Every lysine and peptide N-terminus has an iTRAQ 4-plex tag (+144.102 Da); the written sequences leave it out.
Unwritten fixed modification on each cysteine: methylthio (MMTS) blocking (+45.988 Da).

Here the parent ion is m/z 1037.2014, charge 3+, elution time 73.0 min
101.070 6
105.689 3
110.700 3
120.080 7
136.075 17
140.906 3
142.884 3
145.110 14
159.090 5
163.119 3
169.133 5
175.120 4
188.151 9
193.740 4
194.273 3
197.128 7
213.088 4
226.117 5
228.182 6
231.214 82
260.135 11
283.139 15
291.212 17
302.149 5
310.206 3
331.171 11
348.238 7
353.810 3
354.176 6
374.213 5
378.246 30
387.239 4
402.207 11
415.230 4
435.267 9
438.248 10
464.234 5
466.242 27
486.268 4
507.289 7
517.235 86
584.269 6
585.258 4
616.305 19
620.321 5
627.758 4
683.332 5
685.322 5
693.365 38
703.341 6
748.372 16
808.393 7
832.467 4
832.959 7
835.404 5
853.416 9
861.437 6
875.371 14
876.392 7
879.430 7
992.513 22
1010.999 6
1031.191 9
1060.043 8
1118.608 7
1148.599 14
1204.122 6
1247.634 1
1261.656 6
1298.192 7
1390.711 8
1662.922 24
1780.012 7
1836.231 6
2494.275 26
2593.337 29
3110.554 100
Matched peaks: 291.212: y1 +K; 378.246: y2 +S; 507.289: y3 +E; 693.365: y4 +W; 808.393: y5 +D; 879.430: y6 +A; 992.513: y7 +L; 1148.599: y9 +GV; 1390.711: y11 +EL; 1662.922: y12 +K; 1204.122: y20^2; 2494.275: y21 +S; 1247.634: y21^2; 2593.337: y22 +V; 260.135: b1 +D; 331.171: b2 +A; 402.207: b3 +A; 517.235: b4 +D; 616.305: b5 +V; 703.341: b6 +S; 875.371: b8 +GD; 685.322: b6-H2O; 374.213: a3; 1031.191: precursor-H2O^3; 159.090: immonium W; 145.110: whole tag
Call: DAADVSGDLSGLSDKELGVLADWESK (0.99)
Theoretical neutral mass: 3108.5828 Da
Matched intensity: 46%
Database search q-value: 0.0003
Source protein: Cytochrome b5 heme-binding domain-containing protein (TRITD_6Av1G209330, A0A9R1B412)
Residues: 64-89
Protein's organism: Triticum turgidum

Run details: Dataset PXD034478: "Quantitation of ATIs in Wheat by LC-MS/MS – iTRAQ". Species listed for the study: Triticum aestivum and Triticum turgidum subsp. durum. Amylase/trypsin inhibitors (ATIs) were silenced in common wheat (Bobwhite, by RNAi) and durum wheat (Svevo, by CRISPR-Cas9 editing), and controls and silenced lines were compared by several LC-MS/MS quantitation approaches. In this iTRAQ dataset each durum or common wheat repetition combined the control cultivar (two channels) and one silenced line (two channels) in a 4-plex, fractionated into 12 high-pH fractions. Sample conditions: material: wholemeal flour (grain); extract: total extractable protein (50% 1-propanol, Tris-HCl, DTT), tryptic peptides; itraq mix: control cultivar (114, 116) and ATI-silenced line (115, 117). Proteins were proteolysed with trypsin. Mass spectrometer used: Q Exactive HF.